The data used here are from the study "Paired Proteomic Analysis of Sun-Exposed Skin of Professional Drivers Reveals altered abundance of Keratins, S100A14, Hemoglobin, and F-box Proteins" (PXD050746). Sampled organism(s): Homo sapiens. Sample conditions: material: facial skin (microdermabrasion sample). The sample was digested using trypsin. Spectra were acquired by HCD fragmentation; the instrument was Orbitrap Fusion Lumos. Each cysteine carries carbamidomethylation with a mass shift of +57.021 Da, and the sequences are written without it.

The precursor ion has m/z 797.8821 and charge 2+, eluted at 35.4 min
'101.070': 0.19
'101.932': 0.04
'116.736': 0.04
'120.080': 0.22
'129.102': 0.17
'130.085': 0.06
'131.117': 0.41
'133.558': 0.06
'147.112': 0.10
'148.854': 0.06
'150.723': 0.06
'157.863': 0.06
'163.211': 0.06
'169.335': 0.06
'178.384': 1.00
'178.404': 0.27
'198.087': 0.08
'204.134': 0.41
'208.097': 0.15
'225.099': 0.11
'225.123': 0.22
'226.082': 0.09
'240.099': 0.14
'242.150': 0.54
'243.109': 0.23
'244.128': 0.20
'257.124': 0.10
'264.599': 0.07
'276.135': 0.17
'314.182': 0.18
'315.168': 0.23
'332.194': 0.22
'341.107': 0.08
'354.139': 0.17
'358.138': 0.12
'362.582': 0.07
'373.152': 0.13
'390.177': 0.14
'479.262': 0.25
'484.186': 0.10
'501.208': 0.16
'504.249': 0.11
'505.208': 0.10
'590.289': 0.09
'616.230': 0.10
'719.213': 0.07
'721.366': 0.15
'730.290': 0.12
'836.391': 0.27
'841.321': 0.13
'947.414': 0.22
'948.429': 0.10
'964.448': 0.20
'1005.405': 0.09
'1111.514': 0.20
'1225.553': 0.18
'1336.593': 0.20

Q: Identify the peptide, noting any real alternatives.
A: LQQNFQDNQFQGK, 0.99

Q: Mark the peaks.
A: 101.070 is immonium Q | 120.080 is immonium F | 129.102 is y1-18 | 130.085 is y1-17 | 147.112 is y1 | 204.134 is y2 | 225.123 is b2-17 | 242.150 is b2 | 314.182 is y3-18 | 315.168 is y3-17 | 332.194 is y3 | 358.138 is int. QDN | 390.177 is int. QNF | 479.262 is y4 | 590.289 is y5-17 | 721.366 is y6 | 836.391 is y7 | 947.414 is y8-17 | 964.448 is y8 | 1111.514 is y9 | 1225.553 is y10 | 1336.593 is y11-17